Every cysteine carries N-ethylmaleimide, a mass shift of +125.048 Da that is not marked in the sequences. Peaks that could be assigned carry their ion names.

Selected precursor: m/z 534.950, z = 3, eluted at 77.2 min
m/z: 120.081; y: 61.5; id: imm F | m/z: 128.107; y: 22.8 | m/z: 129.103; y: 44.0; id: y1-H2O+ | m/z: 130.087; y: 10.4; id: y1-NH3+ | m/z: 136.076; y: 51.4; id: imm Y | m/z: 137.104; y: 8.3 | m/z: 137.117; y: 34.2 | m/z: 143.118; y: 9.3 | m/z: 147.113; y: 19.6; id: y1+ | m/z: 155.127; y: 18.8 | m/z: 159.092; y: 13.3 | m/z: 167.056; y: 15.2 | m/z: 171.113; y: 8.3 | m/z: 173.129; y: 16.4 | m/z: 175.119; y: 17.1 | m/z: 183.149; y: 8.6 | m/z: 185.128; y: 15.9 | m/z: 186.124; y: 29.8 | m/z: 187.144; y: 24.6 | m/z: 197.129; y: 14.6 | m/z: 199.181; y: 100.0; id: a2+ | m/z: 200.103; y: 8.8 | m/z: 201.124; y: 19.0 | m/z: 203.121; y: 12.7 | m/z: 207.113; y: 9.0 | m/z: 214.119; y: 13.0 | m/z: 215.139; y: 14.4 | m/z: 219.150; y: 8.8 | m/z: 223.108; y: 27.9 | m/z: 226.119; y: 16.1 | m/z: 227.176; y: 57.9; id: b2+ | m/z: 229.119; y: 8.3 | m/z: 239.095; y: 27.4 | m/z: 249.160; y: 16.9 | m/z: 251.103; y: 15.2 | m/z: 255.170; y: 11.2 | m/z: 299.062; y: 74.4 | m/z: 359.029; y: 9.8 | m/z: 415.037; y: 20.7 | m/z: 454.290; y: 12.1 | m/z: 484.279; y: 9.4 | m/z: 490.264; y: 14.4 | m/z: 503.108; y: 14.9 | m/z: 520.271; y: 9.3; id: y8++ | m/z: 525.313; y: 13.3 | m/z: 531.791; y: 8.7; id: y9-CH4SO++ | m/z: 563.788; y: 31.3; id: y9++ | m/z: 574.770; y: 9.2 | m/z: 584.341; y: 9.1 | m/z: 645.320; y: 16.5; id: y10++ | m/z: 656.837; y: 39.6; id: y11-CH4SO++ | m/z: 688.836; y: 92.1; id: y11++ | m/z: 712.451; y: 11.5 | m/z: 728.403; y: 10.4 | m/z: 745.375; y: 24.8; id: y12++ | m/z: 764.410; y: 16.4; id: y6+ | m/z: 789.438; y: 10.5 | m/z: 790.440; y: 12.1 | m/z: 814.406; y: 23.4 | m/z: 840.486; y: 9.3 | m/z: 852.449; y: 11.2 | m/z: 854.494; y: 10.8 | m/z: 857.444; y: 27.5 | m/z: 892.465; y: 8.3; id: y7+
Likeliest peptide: LLSYSFQSM[Oxidation]LNRK
P(correct): 99%
Competing matches: none close
Formula: C71H115N19O21S; Intensity explained: 43%; Backbone bonds with an ion: 8 of 12; Protein match: Augmin complex subunit dgt3 (dgt3, Q9W2P0); Observed mass: 1601.828 Da; Order not shown by the fragments: S8-R12

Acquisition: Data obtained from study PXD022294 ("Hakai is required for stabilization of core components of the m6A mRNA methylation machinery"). The sample is from Drosophila melanogaster. Sample conditions: strain: S2R+; material: cells; silac mix: Hakai knockdown (heavy) vs lacZ control knockdown (light), forward. The digest was prepared with trypsin. The spectra come from Q Exactive Plus, and fragmentation was by HCD.